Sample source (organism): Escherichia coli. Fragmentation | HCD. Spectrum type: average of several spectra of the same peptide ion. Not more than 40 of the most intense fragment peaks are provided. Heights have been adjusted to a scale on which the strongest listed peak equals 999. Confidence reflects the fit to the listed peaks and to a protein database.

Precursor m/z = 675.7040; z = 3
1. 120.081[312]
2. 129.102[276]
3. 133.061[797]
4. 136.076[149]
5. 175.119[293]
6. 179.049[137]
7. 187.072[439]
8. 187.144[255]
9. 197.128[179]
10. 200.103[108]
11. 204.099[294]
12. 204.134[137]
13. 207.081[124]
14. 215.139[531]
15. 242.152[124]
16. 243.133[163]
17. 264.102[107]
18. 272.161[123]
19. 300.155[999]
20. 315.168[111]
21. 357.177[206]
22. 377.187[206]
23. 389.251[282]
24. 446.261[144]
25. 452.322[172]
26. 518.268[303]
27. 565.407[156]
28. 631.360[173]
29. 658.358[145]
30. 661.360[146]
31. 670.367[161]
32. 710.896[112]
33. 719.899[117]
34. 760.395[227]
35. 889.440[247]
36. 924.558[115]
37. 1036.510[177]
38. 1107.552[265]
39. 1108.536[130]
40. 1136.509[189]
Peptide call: KPLIISGTNAGSAEVIQAAAN
Posterior probability: 90%
Lower-ranked matches: none
Formula: C87H149N25O30; Cleavages seen: 7 of 20; Residues whose order the peaks leave open: K1-I4, S6-N9, A10-E14, I16-A19
Fragment ions: 133.061 (y1), 204.099 (y2), 452.322 (b4), 565.407 (b5), 924.558 (b9), 670.367 (b14²⁺), 719.899 (b15²⁺), 187.072 (y2-NH3), 661.360 (b14-H2O²⁺), 710.896 (b15-H2O²⁺), 300.155 (internal AEV)